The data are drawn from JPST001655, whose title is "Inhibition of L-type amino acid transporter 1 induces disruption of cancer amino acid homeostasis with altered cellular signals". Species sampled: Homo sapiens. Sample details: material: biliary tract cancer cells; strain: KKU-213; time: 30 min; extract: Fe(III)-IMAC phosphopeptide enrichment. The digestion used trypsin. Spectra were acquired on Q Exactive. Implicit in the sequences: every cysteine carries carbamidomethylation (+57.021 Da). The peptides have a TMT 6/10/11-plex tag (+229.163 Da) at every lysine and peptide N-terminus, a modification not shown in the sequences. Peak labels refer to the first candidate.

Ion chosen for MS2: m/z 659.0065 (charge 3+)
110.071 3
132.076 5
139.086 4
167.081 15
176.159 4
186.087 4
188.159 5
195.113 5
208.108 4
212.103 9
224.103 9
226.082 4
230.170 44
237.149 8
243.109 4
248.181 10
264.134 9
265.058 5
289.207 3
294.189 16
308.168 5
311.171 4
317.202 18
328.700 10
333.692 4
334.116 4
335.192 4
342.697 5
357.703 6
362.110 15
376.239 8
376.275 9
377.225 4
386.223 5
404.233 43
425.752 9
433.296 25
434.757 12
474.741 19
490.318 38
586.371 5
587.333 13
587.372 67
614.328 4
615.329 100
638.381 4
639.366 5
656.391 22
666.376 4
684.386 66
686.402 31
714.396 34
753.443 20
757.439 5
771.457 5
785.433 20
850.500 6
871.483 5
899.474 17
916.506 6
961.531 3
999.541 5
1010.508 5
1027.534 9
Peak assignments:
ion	m/z
b4	615.329
y4	587.372
cleaved tag	230.170
b2	404.233
y3	490.318
b5	714.396
a5	686.402
y2	433.296
y5-H3PO4	656.391
y6-H3PO4	753.443
b6	785.433
y7^2	474.741
b1	317.202
b7	899.474
y4^2	294.189
int PPS(+79.97)	362.110
a4	587.333
y5-H3PO4^2	328.700
int PN	212.103
y7-H3PO4^2	425.752
y1	376.275
b8	1027.534
y3-NH3^2	237.149
a2	376.239
y7-H3PO4	850.500
b2-H2O	386.223
int PP	195.113
a6	757.439
int PS(+79.97)	265.058
a7	871.483
b8-NH3	1010.508
a8	999.541
int NQ	243.109
int PNV	311.171
y6-H3PO4^2	377.225
int AN	186.087
a1	289.207
Suggested sequence: SSPNVANQPPS(+79.97)PGGK 99%
Calculated monoisotopic mass: 1973.9978 Da | Backbone bonds with an ion: 11 of 14 | Protein: Afadin (AFDN, P55196) | Protein's organism: Homo sapiens